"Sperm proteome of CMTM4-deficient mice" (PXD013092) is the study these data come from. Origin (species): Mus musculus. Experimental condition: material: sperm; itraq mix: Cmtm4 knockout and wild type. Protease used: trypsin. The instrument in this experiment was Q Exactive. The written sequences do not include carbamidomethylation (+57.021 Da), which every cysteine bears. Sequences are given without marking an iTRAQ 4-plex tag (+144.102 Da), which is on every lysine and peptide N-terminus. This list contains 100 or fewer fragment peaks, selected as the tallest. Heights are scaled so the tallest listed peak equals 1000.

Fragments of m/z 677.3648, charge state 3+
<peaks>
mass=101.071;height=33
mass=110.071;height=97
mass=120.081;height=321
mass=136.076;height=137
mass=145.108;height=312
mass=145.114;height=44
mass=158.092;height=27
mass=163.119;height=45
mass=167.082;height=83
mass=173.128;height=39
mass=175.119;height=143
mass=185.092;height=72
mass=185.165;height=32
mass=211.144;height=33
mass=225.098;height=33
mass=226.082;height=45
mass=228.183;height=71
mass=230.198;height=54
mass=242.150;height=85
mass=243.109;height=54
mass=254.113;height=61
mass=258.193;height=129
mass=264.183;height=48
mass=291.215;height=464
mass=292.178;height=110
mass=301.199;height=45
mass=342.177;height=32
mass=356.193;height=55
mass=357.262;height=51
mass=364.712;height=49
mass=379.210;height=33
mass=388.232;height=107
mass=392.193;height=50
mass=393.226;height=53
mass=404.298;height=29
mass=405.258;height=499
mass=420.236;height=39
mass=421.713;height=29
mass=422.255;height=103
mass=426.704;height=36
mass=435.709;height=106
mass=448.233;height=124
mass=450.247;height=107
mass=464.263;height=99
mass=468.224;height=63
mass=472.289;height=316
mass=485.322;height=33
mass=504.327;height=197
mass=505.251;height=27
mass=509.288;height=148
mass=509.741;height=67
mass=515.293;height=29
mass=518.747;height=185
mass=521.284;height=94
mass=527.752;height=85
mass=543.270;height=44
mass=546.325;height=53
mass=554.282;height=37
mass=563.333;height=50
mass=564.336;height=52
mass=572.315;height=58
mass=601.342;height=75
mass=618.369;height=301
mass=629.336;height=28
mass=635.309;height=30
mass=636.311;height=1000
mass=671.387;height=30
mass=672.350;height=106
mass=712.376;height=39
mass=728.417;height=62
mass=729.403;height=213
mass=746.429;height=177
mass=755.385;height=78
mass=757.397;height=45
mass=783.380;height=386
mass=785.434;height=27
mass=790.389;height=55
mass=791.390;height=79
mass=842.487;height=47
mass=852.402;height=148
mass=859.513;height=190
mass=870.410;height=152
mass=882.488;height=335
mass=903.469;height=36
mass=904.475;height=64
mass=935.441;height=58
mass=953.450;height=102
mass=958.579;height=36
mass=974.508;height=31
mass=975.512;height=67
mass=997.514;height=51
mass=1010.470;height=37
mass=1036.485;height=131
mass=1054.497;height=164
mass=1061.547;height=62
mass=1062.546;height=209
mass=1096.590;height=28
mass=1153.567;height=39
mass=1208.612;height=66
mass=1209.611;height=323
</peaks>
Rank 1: FTAGDFSTTVIQNVNK
Confidence: very strong
Cleavages seen: 14 of 15 | Protein: V-type proton ATPase subunit D (Atp6v1d, P57746) | Residues: 74-89 | Precursor neutral mass: 2029.073 Da | Order not shown by the fragments: none
Ion assignments: 291.215 is y1, 405.258 is y2, 504.327 is y3, 618.369 is y4, 746.429 is y5, 859.513 is y6, 958.579 is y7, 292.178 is b1, 393.226 is b2, 464.263 is b3, 521.284 is b4, 636.311 is b5, 783.380 is b6, 870.410 is b7, 388.232 is y2-NH3, 601.342 is y4-NH3, 729.403 is y5-NH3, 842.487 is y6-NH3, 852.402 is b7-H2O, 953.450 is b8-H2O, 1054.497 is b9-H2O, 1153.567 is b10-H2O, 264.183 is a1, 755.385 is a6, 242.150 is internal IQ, 243.109 is internal QN, 342.177 is internal QNV, 356.193 is internal IQN, 101.071 is Imm-Q, 120.081 is Imm-F, 145.108 is cleaved tag